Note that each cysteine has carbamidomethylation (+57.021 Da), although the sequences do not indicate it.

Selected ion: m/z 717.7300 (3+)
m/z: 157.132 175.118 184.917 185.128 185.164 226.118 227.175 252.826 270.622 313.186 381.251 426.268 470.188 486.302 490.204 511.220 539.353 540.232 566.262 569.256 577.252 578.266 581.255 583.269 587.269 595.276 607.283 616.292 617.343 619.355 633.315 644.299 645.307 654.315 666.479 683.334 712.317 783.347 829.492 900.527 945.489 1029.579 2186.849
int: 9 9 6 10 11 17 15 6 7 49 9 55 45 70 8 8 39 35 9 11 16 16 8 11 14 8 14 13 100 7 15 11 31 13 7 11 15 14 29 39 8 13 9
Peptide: IAQLLPQ(+0.98)EDLEALVMPTLR (80%) or IAQLLPQEDLEALVMPTLR with an M+1 precursor (20%)
Organism: Homo sapiens
Observed mass: 2150.168 Da
Labelled peaks (best match): y1 (175.118) | y4 (486.302) | y5 (617.343) | y7 (829.492) | y8 (900.527) | y9 (1029.579) | b2 (185.128) | b3 (313.186) | b4 (426.268) | b5 (539.353) | a2 (157.132) | internal LL (227.175)

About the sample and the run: This sample is of Homo sapiens origin. Sample details: material: cultured cells; medium: RPMI 1640 with 10% fetal calf serum. Frag. method: HCD.